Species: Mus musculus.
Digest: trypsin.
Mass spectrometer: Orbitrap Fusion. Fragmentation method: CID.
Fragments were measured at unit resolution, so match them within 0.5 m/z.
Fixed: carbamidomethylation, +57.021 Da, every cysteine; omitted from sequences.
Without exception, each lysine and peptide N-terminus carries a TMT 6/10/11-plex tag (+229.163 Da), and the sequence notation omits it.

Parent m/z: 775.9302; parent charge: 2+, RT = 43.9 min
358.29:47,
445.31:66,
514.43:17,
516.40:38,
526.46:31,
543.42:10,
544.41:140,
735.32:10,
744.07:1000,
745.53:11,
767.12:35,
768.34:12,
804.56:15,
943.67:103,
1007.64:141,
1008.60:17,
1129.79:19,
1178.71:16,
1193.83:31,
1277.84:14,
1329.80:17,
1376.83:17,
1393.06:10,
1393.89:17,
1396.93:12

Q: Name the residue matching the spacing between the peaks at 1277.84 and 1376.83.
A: The step is 98.99; valine (V) has residue mass 99.07 and matches it.

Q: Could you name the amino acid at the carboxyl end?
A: Arginine (R).

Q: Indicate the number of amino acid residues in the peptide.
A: Length: 12 residues.

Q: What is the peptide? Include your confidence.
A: QSVPYGM(+15.99)AVVVR
Match probability: 99%
Other possibilities: none

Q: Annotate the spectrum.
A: {"1007.64": "y9", "544.41": "b3", "445.31": "b2", "358.29": "b1", "516.40": "a3", "767.12": "precursor-H2O 2+", "1193.83": "y11", "1376.83": "b11", "1008.60": "b7", "1178.71": "b9", "804.56": "b5", "1277.84": "b10", "543.42": "y5"}

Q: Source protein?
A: Junctophilin-2 (Jph2, Q9ET78), residues 145 to 156.

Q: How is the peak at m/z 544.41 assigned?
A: m/z 544.41 is identified as b3, representing the first 3 residues (QSV), charge 1+.